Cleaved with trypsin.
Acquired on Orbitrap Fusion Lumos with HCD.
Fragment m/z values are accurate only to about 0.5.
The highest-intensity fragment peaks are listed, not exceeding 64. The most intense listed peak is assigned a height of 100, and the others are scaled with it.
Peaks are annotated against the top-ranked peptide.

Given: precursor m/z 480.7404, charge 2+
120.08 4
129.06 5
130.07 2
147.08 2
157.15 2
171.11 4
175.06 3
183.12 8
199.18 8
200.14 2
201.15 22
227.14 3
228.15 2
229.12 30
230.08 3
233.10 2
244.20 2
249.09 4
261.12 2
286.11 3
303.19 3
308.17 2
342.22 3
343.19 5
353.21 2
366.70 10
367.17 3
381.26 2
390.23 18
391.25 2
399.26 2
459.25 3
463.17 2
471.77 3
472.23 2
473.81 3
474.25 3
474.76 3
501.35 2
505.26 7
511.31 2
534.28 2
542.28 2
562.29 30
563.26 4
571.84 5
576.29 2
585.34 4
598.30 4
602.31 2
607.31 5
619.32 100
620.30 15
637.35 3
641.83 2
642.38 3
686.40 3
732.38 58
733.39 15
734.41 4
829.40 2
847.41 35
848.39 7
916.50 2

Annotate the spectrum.
175.06 is y1 +R | 303.19 is y3 +AG | 390.23 is y4 +S | 505.26 is y5 +D | 562.29 is y6 +G | 619.32 is y7 +G | 732.38 is y8 +L | 366.70 is y8++ | 847.41 is y9 +D | 229.12 is b2 +LD | 342.22 is b3 +L | 399.26 is b4 +G | 157.15 is y1-H2O | 602.31 is y7-NH3 | 829.40 is y9-H2O | 381.26 is b4-H2O | 201.15 is a2 | 471.77 is parent-H2O++ | 391.25 is y4 isotope | 563.26 is y6 isotope | 620.30 is y7 isotope | 733.39 is y8 isotope | 848.39 is y9 isotope

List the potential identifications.
LDLGGDSAGR (very high, 99%)